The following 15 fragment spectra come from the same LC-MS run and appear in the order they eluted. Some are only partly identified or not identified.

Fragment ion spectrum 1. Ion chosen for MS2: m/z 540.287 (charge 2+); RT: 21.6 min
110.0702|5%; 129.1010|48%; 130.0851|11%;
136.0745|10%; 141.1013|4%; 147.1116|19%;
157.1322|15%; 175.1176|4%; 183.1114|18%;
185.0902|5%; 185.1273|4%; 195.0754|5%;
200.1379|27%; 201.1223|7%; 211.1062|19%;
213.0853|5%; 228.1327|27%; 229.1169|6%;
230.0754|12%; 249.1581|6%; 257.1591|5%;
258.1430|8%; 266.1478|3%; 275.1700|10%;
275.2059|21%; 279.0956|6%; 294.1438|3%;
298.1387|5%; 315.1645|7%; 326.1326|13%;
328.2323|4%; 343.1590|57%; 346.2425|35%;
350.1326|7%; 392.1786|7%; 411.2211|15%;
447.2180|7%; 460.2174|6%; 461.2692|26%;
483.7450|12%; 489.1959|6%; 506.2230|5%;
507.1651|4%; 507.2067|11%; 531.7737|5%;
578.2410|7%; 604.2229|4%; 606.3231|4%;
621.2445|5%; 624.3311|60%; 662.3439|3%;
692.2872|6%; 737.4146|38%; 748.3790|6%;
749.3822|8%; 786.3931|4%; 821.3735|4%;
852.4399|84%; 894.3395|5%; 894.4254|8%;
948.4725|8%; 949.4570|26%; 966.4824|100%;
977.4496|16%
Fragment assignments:
y(8)	966.48
y(7)	852.44
y(5)	624.33
b(3)	343.16
y(1)-H2O	129.10
y(6)	737.41
y(3)	346.24
b(2)	228.13
a(2)	200.14
y(4)	461.27
y(8)-NH3	949.46
y(2)	275.21
y(1)	147.11
b(2)-NH3	211.11
b(3)-NH3	326.13
y(8)++	483.75
int ND	230.08
y(1)-NH3	130.09
int DLYD	507.21
imm Y	136.07
y(8)-H2O	948.47
int DLY	392.18
a(3)	315.16
int DL-CO	201.12
int YDA	350.13
int YD	279.10
int DL	229.12
p-NH3++	531.77
int NDLY	506.22
y(5)-H2O	606.32
y(3)-H2O	328.23
Possible identities:
1. INDLYDAKK, very high
Elemental formula: C48H78N12O16; Bond coverage: 8 of 8

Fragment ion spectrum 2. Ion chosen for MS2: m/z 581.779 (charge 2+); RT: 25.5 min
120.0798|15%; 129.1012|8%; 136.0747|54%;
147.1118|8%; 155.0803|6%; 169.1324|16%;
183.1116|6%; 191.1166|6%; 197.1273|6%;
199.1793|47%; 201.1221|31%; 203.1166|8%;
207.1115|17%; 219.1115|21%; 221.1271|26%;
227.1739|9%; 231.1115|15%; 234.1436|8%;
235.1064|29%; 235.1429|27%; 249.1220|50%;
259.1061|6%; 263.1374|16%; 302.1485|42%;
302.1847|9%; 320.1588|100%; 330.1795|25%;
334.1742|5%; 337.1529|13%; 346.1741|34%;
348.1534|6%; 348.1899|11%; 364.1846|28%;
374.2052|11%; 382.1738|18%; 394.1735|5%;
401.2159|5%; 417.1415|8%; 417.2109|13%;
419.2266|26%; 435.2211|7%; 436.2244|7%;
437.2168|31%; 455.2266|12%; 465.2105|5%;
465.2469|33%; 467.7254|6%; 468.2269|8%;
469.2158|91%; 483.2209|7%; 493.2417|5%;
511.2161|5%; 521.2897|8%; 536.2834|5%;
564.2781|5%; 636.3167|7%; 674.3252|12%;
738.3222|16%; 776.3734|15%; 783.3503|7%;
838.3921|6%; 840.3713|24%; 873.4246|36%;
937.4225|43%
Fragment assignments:
a(2)	201.12
y(7)	738.32
y(7)-CH4SO	674.33
y(1)-H2O	129.10
y(1)	147.11
y(9)++	467.73
Possible identities:
1. IDPVGAC[Carbamidomethyl]VGM[Oxidation]K, high
Elemental formula: C48H83N13O16S2; Bond coverage: 3 of 10
Looks chimeric with: IIPGM[Oxidation]DSSLSK (2+, m/z 582.30): b(2) 227.17, y(2) 234.14, y(5) 521.29, y(6) 636.32, y(7) 783.35, y(8) 840.37

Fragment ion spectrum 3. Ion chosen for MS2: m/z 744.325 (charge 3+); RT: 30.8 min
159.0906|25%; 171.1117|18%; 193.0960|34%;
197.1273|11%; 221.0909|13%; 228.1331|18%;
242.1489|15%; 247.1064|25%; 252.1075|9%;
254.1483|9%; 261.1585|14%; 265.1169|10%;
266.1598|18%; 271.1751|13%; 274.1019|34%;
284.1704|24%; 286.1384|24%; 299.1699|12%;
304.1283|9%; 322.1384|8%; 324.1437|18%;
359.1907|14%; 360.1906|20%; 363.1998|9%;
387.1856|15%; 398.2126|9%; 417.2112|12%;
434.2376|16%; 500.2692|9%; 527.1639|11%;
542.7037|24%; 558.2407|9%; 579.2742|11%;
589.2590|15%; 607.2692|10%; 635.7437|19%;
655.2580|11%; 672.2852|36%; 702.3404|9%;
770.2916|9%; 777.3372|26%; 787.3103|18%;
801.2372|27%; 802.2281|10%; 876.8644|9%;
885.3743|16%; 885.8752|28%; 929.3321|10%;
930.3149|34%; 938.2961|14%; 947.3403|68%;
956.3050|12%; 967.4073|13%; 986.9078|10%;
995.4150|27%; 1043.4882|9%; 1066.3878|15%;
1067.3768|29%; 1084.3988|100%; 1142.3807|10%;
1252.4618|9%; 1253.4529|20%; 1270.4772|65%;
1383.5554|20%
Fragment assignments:
y(8)	1084.40
y(7)	947.34
y(9)	1270.48
y(5)	672.29
y(7)-NH3	930.31
int GY-CO	193.10
int TDG	274.10
y(8)-NH3	1067.38
y(14)++ 13C	885.88
y(16)++	995.42
y(12)++	777.34
int YT-H2O	247.11
imm W	159.09
y(8)++	542.70
y(2)	284.17
int DGL	286.14
y(9)-NH3	1253.45
y(10)	1383.56
y(9)++	635.74
int GL	171.11
y(2)-H2O	266.16
int GLG	228.13
int WH	324.14
y(6)	787.31
y(14)++	885.37
b(3)	242.15
y(8)-H2O	1066.39
int TDGL	387.19
a(4)	271.18
int GY	221.09
b(4)	299.17
y(5)-NH3	655.26
int HC[Carbamidomethyl]DN	527.16
y(7)-H2O	929.33
int YT	265.12
y(16)-NH3++	986.91
y(6)-NH3	770.29
int NH	252.11
y(3)	398.21
y(14)-NH3++	876.86
int GYT-H2O	304.13
y(9)-H2O	1252.46
y(4)	558.24
int GYT	322.14
Possible identities:
1. AGLGYTDGLLWHC[Carbamidomethyl]DNC[Carbamidomethyl]NHK, very high
Elemental formula: C95H139N29O30S2; Bond coverage: 13 of 18

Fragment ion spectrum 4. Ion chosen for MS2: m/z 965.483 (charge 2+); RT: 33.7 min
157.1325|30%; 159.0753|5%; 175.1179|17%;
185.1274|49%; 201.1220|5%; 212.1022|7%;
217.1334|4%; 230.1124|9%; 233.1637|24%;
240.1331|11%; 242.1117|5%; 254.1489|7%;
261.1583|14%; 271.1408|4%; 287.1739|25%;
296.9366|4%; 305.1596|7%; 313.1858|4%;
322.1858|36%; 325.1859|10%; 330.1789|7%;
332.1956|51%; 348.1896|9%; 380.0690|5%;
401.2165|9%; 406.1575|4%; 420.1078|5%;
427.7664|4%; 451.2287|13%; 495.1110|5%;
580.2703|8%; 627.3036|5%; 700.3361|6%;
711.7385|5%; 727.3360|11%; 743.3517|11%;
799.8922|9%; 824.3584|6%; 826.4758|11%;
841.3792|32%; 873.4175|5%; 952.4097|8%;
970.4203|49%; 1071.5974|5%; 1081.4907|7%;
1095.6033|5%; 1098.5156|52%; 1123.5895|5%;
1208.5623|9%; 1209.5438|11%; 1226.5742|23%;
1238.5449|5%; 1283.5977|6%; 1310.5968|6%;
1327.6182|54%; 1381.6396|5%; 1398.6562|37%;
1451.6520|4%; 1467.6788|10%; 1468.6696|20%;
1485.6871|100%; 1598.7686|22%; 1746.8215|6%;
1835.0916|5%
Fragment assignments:
y(12)	1485.69
y(10)	1327.62
y(8)	1098.52
b(3)	332.20
y(7)	970.42
b(2)	185.13
y(11)	1398.66
y(2)	322.19
y(6)	841.38
a(2)	157.13
int LF-CO	233.16
y(9)	1226.57
y(13)	1598.77
y(12)-NH3	1468.67
y(1)	175.12
int LF	261.16
y(3)	451.23
y(9)-NH3	1209.54
y(5)	727.34
y(12)++	743.35
y(12)-H2O	1467.68
int FIS	348.19
y(13)++	799.89
y(9)-H2O	1208.56
int TQ	230.11
y(7)-H2O	952.41
y(4)	580.27
int FIS-H2O	330.18
y(8)-NH3	1081.49
int TQ-H2O	212.10
y(2)-NH3	305.16
y(6)-NH3	824.36
y(10)-NH3	1310.60
int IS	201.12
y(14)++	873.42
int SA	159.08
y(11)-NH3	1381.64
int FEE	406.16
Possible identities:
1. ALFISATQKENFEEFR, very high
Elemental formula: C88H132N22O27; Bond coverage: 14 of 15

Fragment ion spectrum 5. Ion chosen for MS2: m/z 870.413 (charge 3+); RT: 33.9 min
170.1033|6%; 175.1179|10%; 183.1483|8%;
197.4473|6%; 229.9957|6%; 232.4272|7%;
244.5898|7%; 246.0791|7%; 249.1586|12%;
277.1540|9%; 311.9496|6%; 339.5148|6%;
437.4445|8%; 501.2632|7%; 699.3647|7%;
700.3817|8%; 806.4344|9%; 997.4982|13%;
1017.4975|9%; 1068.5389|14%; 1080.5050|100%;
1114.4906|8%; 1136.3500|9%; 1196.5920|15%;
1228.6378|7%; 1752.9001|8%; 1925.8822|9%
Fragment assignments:
y(9)	1080.51
b(11)	1196.59
b(10)	1068.54
b(9)	997.50
a(2)	249.16
y(1)	175.12
b(2)	277.15
Possible identities:
1. IYVAHEGINAQM[Oxidation]SVPAENFEAFR, high
Elemental formula: C116H173N31O36S; Bond coverage: 6 of 22

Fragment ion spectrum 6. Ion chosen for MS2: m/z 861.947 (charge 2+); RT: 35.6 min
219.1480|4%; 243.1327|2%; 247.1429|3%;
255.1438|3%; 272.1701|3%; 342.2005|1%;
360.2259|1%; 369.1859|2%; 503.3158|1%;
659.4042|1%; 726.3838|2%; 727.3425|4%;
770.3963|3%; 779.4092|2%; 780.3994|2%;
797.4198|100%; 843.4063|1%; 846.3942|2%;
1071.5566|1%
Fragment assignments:
a(2)	219.15
b(2)	247.14
y(14)-H2O++	779.41
b(14)-NH3++	780.40
y(6)	659.40
y(4)	503.32
b(3)	360.23
Possible identities:
1. FVLEVVDM[Oxidation]DGVKIDK, high
Elemental formula: C77H127N17O25S; Bond coverage: 4 of 14

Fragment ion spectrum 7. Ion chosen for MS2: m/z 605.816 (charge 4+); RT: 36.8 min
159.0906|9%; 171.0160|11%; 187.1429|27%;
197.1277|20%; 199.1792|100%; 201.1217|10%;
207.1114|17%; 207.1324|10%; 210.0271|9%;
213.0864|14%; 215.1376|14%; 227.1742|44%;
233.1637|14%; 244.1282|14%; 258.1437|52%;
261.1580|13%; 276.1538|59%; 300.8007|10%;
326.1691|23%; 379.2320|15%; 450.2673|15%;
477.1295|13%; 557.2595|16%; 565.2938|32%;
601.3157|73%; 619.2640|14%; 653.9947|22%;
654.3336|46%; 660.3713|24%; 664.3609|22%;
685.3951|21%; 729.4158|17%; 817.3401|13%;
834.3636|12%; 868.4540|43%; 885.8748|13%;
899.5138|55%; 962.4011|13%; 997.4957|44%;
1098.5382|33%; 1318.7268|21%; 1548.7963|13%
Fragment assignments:
a(2)	199.18
y(5)	601.32
y(2)	276.15
y(8)	899.51
y(2)-H2O	258.14
y(17)+++ 13C	654.33
b(2)	227.17
int PLD	326.17
y(17)+++	653.99
y(6)	729.42
int LF-CO	233.16
int PD	213.09
int DK	244.13
int LF	261.16
Possible identities:
1. ILFSPDKTDEFEVGIKPLDEK, high
Elemental formula: C111H174N24O36; Bond coverage: 6 of 20

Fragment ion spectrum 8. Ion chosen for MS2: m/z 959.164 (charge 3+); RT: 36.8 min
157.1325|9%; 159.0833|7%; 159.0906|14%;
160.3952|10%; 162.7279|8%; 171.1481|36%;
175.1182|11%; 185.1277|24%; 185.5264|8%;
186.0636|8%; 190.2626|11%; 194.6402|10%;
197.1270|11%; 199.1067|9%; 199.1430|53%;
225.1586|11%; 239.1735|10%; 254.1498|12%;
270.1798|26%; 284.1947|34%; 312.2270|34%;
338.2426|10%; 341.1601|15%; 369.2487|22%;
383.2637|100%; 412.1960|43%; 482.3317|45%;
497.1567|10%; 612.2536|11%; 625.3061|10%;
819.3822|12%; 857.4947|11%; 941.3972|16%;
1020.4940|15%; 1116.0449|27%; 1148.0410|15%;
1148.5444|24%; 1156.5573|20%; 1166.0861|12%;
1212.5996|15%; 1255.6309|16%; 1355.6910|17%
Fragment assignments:
b(4)	383.26
b(2)	199.14
b(5)	482.33
int PGWA	412.20
a(2)	171.15
b(3)	312.23
int VIA	284.19
y(22)-CH4SO++	1116.04
int AVV	270.18
y(22)++ 13C	1148.54
y(8)	941.40
y(11)-CH4SO	1212.60
y(22)++	1148.04
int PGW	341.16
imm W	159.09
int VPG	254.15
Possible identities:
1. VVIAVVPGWAVGGGHSLHVVC[Carbamidomethyl]DM[Oxidation]TLASK, low

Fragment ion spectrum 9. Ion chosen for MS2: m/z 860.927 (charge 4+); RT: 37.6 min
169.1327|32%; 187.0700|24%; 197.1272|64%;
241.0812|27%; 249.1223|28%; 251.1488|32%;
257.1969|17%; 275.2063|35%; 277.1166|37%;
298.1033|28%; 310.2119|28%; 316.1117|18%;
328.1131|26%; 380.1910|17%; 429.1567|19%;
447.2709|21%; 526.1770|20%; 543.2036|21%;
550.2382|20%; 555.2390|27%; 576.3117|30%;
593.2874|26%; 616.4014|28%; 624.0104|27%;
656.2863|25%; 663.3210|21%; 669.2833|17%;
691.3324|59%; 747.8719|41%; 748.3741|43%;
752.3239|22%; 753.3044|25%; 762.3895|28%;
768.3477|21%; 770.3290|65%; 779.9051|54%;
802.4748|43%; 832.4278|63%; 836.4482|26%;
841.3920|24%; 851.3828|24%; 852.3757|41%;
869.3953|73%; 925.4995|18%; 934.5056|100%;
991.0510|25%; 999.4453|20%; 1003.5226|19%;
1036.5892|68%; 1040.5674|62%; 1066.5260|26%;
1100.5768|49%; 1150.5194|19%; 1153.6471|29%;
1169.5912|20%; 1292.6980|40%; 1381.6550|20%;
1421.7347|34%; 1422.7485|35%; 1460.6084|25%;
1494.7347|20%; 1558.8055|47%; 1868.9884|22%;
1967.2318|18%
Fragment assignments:
y(16)++	934.51
b(8)	869.40
y(8)	1036.59
b(7)	770.33
int PV	197.13
y(13)++	779.91
y(13)	1558.81
y(6)	802.47
b(8)-NH3	852.38
y(11)	1292.70
int FE	277.12
y(12) 13C	1422.75
y(2)	275.21
y(12)	1421.73
int LH	251.15
int PV-CO	169.13
int PVLHE	576.31
int IPV	310.21
int FE-CO	249.12
y(5)	616.40
int EEG-H2O	298.10
int PHWELV	762.39
int PDDNL	555.24
y(14)++	836.45
int PDD	328.11
y(17)++	991.05
b(13)	1460.61
b(6)	656.29
b(7)-NH3	753.30
b(8)-H2O	851.38
int EG	187.07
b(7)-H2O	752.32
int PHWEL	663.32
int PVLH	447.27
b(5)	543.20
b(5)-NH3	526.18
b(9)-NH3	999.45
int PHWE	550.24
b(4)	429.16
int EEG	316.11
y(16)-H2O++	925.50
y(2)-H2O	257.20
int PDDNLN	669.28
int LHE	380.19
Possible identities:
1. TPDDNLNVFEEGEIPVLHEGAQPHWELVKK, very high
Elemental formula: C155H234N40O49; Bond coverage: 15 of 29

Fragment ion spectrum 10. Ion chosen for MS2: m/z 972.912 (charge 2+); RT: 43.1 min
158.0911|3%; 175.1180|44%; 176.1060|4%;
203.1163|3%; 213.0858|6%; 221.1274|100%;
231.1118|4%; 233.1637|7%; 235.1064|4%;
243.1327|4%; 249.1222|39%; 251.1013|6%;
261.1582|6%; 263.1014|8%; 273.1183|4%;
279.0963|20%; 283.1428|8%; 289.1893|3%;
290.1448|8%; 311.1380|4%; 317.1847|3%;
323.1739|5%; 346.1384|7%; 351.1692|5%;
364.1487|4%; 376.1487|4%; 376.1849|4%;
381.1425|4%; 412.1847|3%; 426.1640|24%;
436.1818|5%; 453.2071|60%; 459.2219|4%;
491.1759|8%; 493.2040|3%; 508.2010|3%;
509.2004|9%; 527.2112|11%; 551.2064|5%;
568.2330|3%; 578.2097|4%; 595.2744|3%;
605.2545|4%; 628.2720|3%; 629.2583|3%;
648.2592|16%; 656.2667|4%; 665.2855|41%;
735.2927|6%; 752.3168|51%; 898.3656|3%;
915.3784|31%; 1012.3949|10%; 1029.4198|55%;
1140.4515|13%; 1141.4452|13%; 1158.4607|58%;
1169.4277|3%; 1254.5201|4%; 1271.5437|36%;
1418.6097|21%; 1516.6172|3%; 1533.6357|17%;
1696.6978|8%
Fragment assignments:
a(2)	221.13
y(3)	453.21
y(9)	1158.46
y(8)	1029.42
y(6)	752.32
y(1)	175.12
y(5)	665.29
b(2)	249.12
y(10)	1271.54
y(7)	915.38
int FYD	426.16
y(11)	1418.61
int YD	279.10
y(12)	1533.64
y(5)-NH3	648.26
y(9)-NH3	1141.45
y(9)-H2O	1140.45
b(4)	527.21
y(8)-NH3	1012.39
b(4)-H2O	509.20
int PDYD	491.18
int DF	263.10
int FY-CO	283.14
y(13)	1696.70
y(2)	290.14
int FL-CO	233.16
y(6)-NH3	735.29
int YS	251.10
int FL	261.16
int PD	213.09
y(4)-NH3	551.21
y(3)-NH3	436.18
int PDY	376.15
b(2)-H2O	231.11
int DFL	376.18
y(2)-NH3	273.12
b(5)-H2O	656.27
int DF-CO	235.11
y(10)-NH3	1254.52
int LE	243.13
int FY	311.14
b(3)	412.18
y(4)	568.23
y(12)-NH3	1516.62
y(1)-NH3	158.09
Possible identities:
1. TFYDFLENYSPDYDR, very high
Elemental formula: C90H117N19O30; Bond coverage: 13 of 14

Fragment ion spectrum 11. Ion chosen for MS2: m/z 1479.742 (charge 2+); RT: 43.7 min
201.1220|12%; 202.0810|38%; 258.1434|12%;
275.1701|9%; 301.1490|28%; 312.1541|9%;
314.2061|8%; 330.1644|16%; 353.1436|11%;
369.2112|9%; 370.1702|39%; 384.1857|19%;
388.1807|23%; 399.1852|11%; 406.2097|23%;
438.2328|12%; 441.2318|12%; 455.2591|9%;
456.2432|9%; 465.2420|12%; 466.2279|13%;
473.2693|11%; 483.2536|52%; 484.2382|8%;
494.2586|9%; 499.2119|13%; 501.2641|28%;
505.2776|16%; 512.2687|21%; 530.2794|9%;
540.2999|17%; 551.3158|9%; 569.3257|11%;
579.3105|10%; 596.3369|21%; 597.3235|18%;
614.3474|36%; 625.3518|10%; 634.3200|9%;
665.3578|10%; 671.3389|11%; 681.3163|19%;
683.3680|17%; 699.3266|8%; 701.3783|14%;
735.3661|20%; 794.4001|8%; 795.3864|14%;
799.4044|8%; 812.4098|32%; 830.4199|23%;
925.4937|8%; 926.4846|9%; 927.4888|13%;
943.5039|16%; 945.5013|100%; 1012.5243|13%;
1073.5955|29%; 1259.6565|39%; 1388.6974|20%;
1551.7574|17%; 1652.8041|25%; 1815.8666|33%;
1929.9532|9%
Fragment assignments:
y(8)	945.50
b(5)-H2O	483.25
y(11)	1259.66
b(4)-H2O	370.17
b(2)	202.08
b(6)	614.35
y(15)	1815.87
b(8)-H2O	812.41
y(9)	1073.60
b(5)	501.26
b(3)	301.15
y(14)	1652.80
b(4)	388.18
b(8)	830.42
y(3)	406.21
b(6)-H2O	596.34
y(12)	1388.70
y(6)	735.37
b(6)-NH3	597.32
b(7)-H2O	683.37
y(13)	1551.76
int PLTEV	540.30
b(9)	943.50
y(4)	505.28
int LSE	330.16
b(7)	701.38
y(8)-H2O	927.49
b(10)-H2O	1012.52
int PLTE	441.23
int SL	201.12
y(2)-NH3	258.14
a(5)	473.27
int PLTEVM	671.34
y(2)	275.17
b(9)-NH3	926.48
int LSE-H2O	312.15
y(5)	634.32
int SLL	314.21
b(9)-H2O	925.49
b(5)-NH3	484.24
Possible identities:
1. SNVSLLSEISIYTYEGEKPLTEVMQK, very high
Elemental formula: C131H212N30O45S; Bond coverage: 20 of 25

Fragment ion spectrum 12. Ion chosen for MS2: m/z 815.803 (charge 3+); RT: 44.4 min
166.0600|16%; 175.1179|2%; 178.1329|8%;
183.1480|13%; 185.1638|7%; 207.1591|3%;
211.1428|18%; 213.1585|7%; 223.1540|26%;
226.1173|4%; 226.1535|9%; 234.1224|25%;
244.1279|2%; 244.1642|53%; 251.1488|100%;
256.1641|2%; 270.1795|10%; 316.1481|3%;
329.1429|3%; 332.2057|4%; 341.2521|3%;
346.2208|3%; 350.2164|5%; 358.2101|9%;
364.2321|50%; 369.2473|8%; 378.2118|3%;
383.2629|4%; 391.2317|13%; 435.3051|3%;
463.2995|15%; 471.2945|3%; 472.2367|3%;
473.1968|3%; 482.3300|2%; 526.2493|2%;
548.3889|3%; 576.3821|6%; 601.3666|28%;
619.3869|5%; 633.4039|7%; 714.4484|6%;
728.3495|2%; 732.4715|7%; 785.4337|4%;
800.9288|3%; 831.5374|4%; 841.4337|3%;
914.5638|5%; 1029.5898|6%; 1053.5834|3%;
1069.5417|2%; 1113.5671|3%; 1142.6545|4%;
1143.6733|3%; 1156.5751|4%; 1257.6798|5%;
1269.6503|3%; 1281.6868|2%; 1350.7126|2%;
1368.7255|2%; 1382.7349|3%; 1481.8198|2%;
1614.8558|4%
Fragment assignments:
b(2)	251.15
y(2)	244.16
b(3)	364.23
y(5)	601.37
a(2)	223.15
int LP	211.14
b(4)	463.30
y(3)	391.23
int LP-CO	183.15
int VLG	270.18
y(2)-H2O	226.15
int PLF	358.21
int VLGV	369.25
b(6)	633.40
b(7)	732.47
int IV-CO	185.16
int IV	213.16
b(5)	576.38
y(6)	714.45
y(9)	1029.59
int HIV	350.22
y(8)	914.56
int IVLG	383.26
b(8)	831.54
y(14)	1614.86
int VND	329.14
a(5)	548.39
b(15)-H2O++	800.93
a(4)	435.31
int NDKD	473.20
int DKDL	472.24
int LPLF	471.29
b(3)-H2O	346.22
int LDS	316.15
int GVV	256.16
int DK	244.13
Possible identities:
1. LHIVLGVVNDKDLDSILPLFPK, very high
Elemental formula: C115H189N27O31; Bond coverage: 13 of 21

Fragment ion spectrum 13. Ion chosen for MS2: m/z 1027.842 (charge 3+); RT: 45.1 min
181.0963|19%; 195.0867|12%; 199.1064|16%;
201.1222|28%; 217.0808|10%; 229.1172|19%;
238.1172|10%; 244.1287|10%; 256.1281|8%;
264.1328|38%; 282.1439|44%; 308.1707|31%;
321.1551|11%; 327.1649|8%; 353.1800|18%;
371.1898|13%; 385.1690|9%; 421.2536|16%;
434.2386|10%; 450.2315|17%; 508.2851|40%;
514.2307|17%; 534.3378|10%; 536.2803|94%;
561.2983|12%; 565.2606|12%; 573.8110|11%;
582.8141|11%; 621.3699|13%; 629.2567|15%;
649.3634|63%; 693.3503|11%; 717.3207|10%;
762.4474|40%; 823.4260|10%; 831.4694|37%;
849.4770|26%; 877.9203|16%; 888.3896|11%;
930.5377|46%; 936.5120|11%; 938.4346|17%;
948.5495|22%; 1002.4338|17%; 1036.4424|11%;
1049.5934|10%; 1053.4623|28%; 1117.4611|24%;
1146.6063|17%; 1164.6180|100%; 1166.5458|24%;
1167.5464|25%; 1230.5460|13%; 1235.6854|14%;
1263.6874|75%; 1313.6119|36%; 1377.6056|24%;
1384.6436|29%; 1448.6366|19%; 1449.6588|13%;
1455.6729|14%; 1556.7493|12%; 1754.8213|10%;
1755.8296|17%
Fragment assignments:
b(11)	1164.62
b(5)	536.28
b(12)	1263.69
b(6)	649.36
b(9)-H2O	930.54
b(7)	762.45
a(5)	508.29
b(8)-H2O	831.47
y(11)-CH4SO	1313.61
int IGH	308.17
y(12)-CH4SO	1384.64
y(9)-CH4SO	1053.46
a(2)	201.12
b(8)	849.48
y(10)-CH4SO 13C	1167.55
y(9)	1117.46
y(10)-CH4SO	1166.55
y(11)	1377.61
b(9)	948.55
int PT-H2O	181.10
y(12)	1448.64
b(2)	229.12
b(11)-H2O	1146.61
y(8)-CH4SO	938.43
y(4)	514.23
y(8)	1002.43
y(4)-CH4SO	450.23
int PT	199.11
int IIGH	421.25
y(5)	629.26
a(12)	1235.69
y(10)	1230.55
int PTTA	371.19
a(6)	621.37
int GH	195.09
y(5)-CH4SO	565.26
b(11)-H2O++	573.81
b(11)++	582.81
y(6)-CH4SO	693.35
y(7)	888.39
b(10)	1049.59
int TD	217.08
int KD	244.13
Possible identities:
1. DIIGHILSVTDVPTTAAFLDNMKDM[Oxidation]GYK, very high
Elemental formula: C136H217N33O44S2; Bond coverage: 17 of 27

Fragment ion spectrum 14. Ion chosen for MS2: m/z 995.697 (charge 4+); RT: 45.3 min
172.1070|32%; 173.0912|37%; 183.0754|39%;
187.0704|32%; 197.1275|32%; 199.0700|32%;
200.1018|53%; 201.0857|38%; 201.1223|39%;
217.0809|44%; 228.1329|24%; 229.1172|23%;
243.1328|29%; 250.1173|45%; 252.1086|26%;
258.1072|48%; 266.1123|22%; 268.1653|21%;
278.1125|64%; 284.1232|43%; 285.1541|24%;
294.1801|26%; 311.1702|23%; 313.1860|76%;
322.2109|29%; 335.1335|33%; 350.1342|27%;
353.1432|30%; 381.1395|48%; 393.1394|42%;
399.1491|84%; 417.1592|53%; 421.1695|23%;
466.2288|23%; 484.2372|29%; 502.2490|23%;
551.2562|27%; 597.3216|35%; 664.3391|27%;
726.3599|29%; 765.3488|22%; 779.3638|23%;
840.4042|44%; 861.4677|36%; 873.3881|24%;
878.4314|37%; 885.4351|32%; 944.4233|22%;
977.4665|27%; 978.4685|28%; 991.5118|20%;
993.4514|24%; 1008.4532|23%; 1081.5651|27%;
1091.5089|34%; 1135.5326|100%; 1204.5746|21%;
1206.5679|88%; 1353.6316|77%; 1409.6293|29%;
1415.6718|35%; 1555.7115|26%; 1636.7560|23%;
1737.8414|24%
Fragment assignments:
y(10)	1135.53
y(11)	1206.57
b(4)-H2O	399.15
y(12)	1353.63
b(4)	417.16
int DAA	258.11
y(7)	840.40
b(3)-H2O	284.12
int NYD	393.14
b(2)-H2O	183.08
b(2)	201.09
a(2)	173.09
y(5)	597.32
y(6)	726.36
y(4)	484.24
y(8) 13C	978.47
int YDA	350.13
y(8)	977.47
int AVN	285.15
y(16)-CH4SO	1737.84
int YDAA	421.17
y(4)-H2O	466.23
Possible identities:
1. EATDINYDAAVNYMLDHIETM[Oxidation]SIFAGTHNELSSYK, low
2. EATDINYDAAVNYM[Oxidation]LDHIETMSIFAGTHNELSSYK, low
The peaks do not settle the modification site.

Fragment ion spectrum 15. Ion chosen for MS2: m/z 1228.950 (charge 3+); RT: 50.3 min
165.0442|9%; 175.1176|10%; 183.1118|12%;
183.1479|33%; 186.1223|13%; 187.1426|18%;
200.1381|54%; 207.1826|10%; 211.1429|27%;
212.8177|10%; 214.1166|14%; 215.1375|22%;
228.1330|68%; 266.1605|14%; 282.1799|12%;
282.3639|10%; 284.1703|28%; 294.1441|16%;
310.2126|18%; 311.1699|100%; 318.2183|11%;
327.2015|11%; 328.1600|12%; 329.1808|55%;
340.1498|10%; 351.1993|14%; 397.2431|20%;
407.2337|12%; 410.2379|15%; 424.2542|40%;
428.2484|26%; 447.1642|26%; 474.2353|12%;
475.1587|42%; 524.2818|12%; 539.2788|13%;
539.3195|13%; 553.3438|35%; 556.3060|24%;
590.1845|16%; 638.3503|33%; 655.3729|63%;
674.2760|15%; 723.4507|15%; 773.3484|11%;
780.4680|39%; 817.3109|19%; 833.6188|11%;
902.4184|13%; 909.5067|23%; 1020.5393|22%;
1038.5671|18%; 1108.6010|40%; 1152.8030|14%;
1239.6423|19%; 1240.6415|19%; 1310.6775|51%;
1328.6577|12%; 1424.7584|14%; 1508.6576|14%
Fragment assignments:
b(3)-H2O	311.17
b(2)	228.13
b(6)	655.37
b(3)	329.18
a(2)	200.14
y(13)	1310.68
y(11)	1108.60
b(4)-H2O	424.25
y(8)	780.47
y(5)	553.34
int PI-CO	183.15
b(6)-NH3	638.35
y(2)	284.17
int PI	211.14
int TLNV	428.25
b(5)	556.31
y(9)	909.51
y(10)-NH3	1020.54
int IT	215.14
int PIVS	397.24
y(12) 13C	1240.64
y(12)	1239.64
int IT-CO	187.14
int VPI	310.21
y(7)	723.45
y(2)-H2O	266.16
int NV	214.12
int NV-CO	186.12
b(5)-NH3	539.28
int PIVSAA	539.32
int LNV	327.20
Possible identities:
1. NITLNVPIVSAAM[Oxidation]DTVTESAM[Oxidation]AIAMAQEGGIGVLHK, high
Elemental formula: C157H266N42O53S3; Bond coverage: 12 of 35

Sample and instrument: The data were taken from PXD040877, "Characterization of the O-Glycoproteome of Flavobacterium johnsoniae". The material is from Flavobacterium johnsoniae UW101. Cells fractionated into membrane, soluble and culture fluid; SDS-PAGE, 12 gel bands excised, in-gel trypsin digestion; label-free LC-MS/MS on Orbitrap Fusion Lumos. Sample conditions: strain: UW101; material: soluble fraction; extract: SDS-PAGE gel bands, trypsin digest. The protein sample was treated with trypsin for digestion. The spectra were recorded on Orbitrap Fusion Lumos.